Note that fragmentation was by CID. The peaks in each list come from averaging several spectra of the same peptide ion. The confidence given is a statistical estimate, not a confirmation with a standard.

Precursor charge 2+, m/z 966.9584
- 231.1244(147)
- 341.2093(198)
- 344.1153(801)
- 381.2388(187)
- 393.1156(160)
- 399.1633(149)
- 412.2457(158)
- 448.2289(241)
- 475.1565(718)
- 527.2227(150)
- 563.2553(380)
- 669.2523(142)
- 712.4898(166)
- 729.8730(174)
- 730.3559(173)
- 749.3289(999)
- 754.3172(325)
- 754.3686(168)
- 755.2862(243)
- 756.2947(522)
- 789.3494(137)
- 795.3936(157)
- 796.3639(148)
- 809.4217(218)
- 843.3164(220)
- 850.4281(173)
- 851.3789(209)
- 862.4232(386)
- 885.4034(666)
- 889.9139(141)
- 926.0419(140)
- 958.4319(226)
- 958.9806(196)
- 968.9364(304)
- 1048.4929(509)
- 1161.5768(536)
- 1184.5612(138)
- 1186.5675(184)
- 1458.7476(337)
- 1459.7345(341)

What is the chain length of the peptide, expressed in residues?
15 residues in total.

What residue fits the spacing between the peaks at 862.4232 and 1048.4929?
Gap of 186.0697 observed, consistent with residue mass 186.0793 for tryptophan (W).

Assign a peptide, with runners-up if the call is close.
NDNMPTVLWIWDIC[Carbamidomethyl]R
ID confidence: 99%

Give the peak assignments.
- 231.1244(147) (?)
- 341.2093(198) (?)
- 344.1153(801) (b3)
- 381.2388(187) (?)
- 393.1156(160) (?)
- 399.1633(149) (?)
- 412.2457(158) (?)
- 448.2289(241) (y3)
- 475.1565(718) (b4)
- 527.2227(150) (?)
- 563.2553(380) (y4)
- 669.2523(142) (?)
- 712.4898(166) (?)
- 729.8730(174) (y11^2+)
- 730.3559(173) (?)
- 749.3289(999) (y5)
- 754.3172(325) (b7-18)
- 754.3686(168) (?)
- 755.2862(243) (?)
- 756.2947(522) (?)
- 789.3494(137) (?)
- 795.3936(157) (y12^2+)
- 796.3639(148) (?)
- 809.4217(218) (?)
- 843.3164(220) (?)
- 850.4281(173) (?)
- 851.3789(209) (?)
- 862.4232(386) (y6)
- 885.4034(666) (b8)
- 889.9139(141) (?)
- 926.0419(140) (?)
- 958.4319(226) (precursor-17^2+)
- 958.9806(196) (?)
- 968.9364(304) (?)
- 1048.4929(509) (y7)
- 1161.5768(536) (y8)
- 1184.5612(138) (b10)
- 1186.5675(184) (?)
- 1458.7476(337) (y11)
- 1459.7345(341) (y11 M+1)

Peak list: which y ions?
y3, y4, y5, y6, y7, y8, y11 and y12.

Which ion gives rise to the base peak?
The m/z 749.3289 peak is y5, meaning the last 5 residues (WDICR), charge 1+.

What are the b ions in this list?
b3, b4, b8 and b10.